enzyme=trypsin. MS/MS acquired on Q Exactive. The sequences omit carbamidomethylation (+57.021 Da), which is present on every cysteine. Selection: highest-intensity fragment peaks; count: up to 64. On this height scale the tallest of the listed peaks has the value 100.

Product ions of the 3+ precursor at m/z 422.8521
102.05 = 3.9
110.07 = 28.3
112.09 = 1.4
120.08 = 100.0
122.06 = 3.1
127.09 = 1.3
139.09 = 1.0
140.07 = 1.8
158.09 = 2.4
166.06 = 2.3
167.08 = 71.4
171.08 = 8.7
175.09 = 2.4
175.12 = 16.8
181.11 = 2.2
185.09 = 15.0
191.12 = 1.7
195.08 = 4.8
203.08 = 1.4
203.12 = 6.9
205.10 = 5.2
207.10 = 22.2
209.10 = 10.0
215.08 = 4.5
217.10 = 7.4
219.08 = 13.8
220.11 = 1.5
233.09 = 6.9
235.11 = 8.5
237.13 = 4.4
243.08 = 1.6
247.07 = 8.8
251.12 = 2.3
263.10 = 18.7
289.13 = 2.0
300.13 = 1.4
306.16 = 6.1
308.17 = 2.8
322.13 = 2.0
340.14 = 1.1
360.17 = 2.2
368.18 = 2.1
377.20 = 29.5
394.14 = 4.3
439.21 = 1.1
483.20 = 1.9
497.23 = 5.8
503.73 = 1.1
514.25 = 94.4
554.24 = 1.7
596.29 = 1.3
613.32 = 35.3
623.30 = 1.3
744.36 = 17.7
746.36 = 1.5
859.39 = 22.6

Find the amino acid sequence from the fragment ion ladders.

Precursor m/z = 422.8521, charge = 3+, neutral mass = 1265.534 Da.

y series read C-terminus first; origin at water plus a proton (19.018):
y1 175.12: +156.10 = R
y2 306.16: +131.04 = M
y3 377.20: +71.04 = A
y4 514.25: +137.05 = H
y5 613.32: +99.07 = V
y6 744.36: +131.04 = M
y7 859.39: +115.03 = D
Delta (MH+ - last y): 407.15 = an unresolved gap

These steps get as far as (407.15 Da)DMVHAMR, leaving the gaps open.

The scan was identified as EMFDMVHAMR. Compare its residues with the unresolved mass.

Gap 407.15 -> EMF (407.151)
Its calculated mass is 1265.536 Da, and the precursor gives 1265.534.

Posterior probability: 99%
Fragment ions: 120.08 is immonium F, 514.25 is y(4), 613.32 is y(5), 377.20 is y(3), 110.07 is immonium H, 859.39 is y(7), 263.10 is int. FD, 744.36 is y(6), 175.12 is y(1), 219.08 is int. DM-CO, 209.10 is int. HA, 247.07 is int. DM, 235.11 is int. FD-CO, 233.09 is a(2), 306.16 is y(2), 497.23 is y(4)-NH3, 237.13 is int. VH, 394.14 is int. MFD, 102.05 is a(1), 308.17 is int. VHA, 175.09 is int. AM-CO, 158.09 is y(1)-NH3, 360.17 is y(3)-NH3, 181.11 is int. HA-CO, 368.18 is int. MVH, 289.13 is y(2)-NH3, 483.20 is int. DMVH, 243.08 is b(2)-H2O, 112.09 is immonium R-NH3, 203.08 is int. AM, 596.29 is y(5)-NH3, 503.73 is y(8)++, 340.14 is int. HAM